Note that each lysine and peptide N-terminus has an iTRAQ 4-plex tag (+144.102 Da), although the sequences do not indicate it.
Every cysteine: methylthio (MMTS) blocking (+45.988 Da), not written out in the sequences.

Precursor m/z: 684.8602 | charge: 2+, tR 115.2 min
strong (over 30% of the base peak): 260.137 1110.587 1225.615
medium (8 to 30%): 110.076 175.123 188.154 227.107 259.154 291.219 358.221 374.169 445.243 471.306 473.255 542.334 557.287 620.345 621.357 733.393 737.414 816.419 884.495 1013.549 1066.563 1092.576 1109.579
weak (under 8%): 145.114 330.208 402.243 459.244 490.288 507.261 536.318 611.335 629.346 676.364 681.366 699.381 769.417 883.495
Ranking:
1. DPEFVTIFTR [0.90]
Modified residues: only the fixed ones | Chemical formula: C61[13C]3H97N14[15N]O18 | Calculated monoisotopic mass: 1367.7207 Da | Precursor mass error: -10.8 ppm | Bonds covered: 3 of 9 | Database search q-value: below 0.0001
Fragment annotation: 260.137 = b1, 536.318 = y4, 620.345 = y5-NH3, 676.364 = precursor-NH3++, 883.495 = y7, 1092.576 = y9-NH3, 1109.579 = y9

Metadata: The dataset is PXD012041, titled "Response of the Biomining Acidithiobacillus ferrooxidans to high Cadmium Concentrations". The analysed material came from Acidithiobacillus ferrooxidans ATCC 53993. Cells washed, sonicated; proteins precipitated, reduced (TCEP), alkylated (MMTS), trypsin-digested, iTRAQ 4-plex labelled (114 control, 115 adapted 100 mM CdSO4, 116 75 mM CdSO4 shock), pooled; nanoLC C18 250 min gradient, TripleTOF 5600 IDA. Sample details: strain: ATCC 53993; material: cells; itraq mix: control (114), adapted to 100 mM CdSO4 (115), 60 min shock in 75 mM CdSO4 (116). The peptides come from proteins digested with trypsin. The peptides were measured on TripleTOF 5600.